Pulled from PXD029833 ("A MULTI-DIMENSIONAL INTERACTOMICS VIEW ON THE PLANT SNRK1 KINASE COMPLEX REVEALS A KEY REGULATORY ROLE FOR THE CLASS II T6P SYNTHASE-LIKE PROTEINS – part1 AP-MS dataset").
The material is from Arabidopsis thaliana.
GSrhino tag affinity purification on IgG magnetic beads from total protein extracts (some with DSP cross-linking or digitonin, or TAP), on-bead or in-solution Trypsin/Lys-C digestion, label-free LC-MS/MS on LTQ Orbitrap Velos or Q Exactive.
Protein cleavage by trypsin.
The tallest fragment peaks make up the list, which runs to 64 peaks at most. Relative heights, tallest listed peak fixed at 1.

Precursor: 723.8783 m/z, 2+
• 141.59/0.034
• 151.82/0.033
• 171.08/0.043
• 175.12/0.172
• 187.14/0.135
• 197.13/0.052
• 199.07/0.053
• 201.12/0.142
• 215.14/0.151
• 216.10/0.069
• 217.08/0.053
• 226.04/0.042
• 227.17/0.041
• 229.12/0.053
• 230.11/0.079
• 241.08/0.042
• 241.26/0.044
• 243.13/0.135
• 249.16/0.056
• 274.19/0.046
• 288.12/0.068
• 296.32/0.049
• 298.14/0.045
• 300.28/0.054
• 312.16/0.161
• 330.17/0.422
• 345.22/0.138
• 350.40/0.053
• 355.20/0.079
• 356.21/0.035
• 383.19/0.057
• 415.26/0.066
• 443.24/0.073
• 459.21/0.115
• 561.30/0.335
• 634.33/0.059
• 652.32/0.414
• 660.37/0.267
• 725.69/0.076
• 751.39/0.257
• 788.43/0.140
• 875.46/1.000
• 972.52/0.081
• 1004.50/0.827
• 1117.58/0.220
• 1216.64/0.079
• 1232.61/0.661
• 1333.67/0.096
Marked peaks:
875.46 y(8)
1004.50 y(9)
1232.61 y(11)
330.17 b(3)
561.30 y(5)
660.37 y(6)
175.12 y(1)
312.16 b(3)-H2O
215.14 b(2)
201.12 int(DL-CO)
788.43 y(7)
345.22 y(3)
243.13 int(LE)
187.14 a(2)
459.21 int(TDLE)
1333.67 y(12)
216.10 int(SQ)
288.12 int(SEA)
229.12 int(DL)
199.07 int(TD-H2O)
217.08 int(TD)
197.13 b(2)-H2O
274.19 y(2)
Matches:
1. ITDLESQVSEAVR (99%)
PTMs: none | Monoisotopic mass: 1445.7362 Da | Share of listed intensity explained: 71% | Backbone bonds with an ion: 11 of 12 | Neutral mass: 1445.742 Da | Order not fixed by the main ion series: S9-E10